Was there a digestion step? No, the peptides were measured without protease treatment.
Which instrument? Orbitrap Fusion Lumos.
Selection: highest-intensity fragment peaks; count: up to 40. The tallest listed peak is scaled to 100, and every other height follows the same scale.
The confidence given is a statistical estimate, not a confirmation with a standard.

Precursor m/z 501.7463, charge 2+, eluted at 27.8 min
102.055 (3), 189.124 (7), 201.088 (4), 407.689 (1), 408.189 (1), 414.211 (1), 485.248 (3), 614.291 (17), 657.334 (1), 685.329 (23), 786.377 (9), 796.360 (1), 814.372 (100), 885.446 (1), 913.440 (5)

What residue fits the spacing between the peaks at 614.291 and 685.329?
The gap comes to 71.038. The residue that fits is alanine (A), residue mass 71.037.

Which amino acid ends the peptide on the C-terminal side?
A, that is, alanine.

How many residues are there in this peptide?
9 residues.

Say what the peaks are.
189.124 is y2 +VA; 414.211 is b3 +QRE; 614.291 is b5 +EA; 685.329 is b6 +A; 814.372 is b7 +E; 407.689 is b7++; 913.440 is b8 +V; 796.360 is b7-H2O; 657.334 is a6; 786.377 is a7; 885.446 is a8; 201.088 is int. EA; 102.055 is immonium E

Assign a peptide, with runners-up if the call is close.
QREEAAEVA
Probability correct: 0.98
Other possibilities: n/a

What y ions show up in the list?
y2.

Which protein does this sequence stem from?
HIRA-interacting protein 3 (HIRIP3, Q9BW71), residues 483 to 491.

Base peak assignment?
What appears at m/z 814.372 is b7, namely the first 7 residues (QREEAAE), charge 1+.

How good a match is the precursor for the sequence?
The mass error is +0.3 ppm, as the calculated m/z is 501.7462.